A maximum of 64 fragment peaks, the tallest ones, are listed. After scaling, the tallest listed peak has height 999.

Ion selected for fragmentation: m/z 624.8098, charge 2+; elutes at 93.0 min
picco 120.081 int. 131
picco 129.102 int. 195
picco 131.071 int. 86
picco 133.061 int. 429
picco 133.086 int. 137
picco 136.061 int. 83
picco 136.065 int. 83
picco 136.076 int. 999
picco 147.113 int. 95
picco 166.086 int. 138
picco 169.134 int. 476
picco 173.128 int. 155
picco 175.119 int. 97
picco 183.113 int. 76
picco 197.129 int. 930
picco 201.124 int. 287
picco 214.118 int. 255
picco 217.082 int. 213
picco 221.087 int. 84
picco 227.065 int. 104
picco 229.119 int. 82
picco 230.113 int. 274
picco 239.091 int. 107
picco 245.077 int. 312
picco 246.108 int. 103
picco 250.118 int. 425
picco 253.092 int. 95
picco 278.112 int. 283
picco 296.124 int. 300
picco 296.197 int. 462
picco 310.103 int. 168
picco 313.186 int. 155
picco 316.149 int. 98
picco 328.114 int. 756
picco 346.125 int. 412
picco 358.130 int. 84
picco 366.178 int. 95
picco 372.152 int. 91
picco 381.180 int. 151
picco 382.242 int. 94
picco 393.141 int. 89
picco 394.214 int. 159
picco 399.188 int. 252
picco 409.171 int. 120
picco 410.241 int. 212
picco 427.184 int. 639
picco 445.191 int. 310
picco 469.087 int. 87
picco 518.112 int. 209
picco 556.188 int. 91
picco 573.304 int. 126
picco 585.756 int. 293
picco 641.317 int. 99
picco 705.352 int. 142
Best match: EDTVVPVVNYN
Match probability: 0.99
Other candidates: nothing close
Formula: C55H85N13O20 | Theoretical neutral mass: 1247.6034 Da | Mass error: +1.3 ppm | Cleavages seen: 7 of 10 | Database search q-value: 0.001 | Protein: Dipeptidyl-peptidase 5 (AFUA_2G09030, P0C959) | Residues: 711-721 | Observed mass: 1247.605 Da | Termini: one end was not made by the enzyme | Residues whose order the peaks leave open: E1-D2, V7-N9
Explained peaks: 136.076 [immonium Y] | 328.114 [b3-H2O] | 427.184 [b4-H2O] | 296.197 [int VVP] | 133.061 [y1] | 346.125 [b3] | 245.077 [b2] | 445.191 [b4] | 296.124 [y2] | 278.112 [y2-H2O] | 217.082 [a2] | 410.241 [int PVVN] | 313.186 [int VVN] | 705.352 [y6] | 573.304 [int PVVNY] | 227.065 [b2-H2O] | 641.317 [b6] | 316.149 [int DTV] | 393.141 [y3-NH3]

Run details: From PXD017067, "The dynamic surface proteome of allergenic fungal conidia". Conditions of this sample: strain: CEA10; material: resting conidia. Protease for the digest: trypsin. Instrument for these spectra: Q Exactive.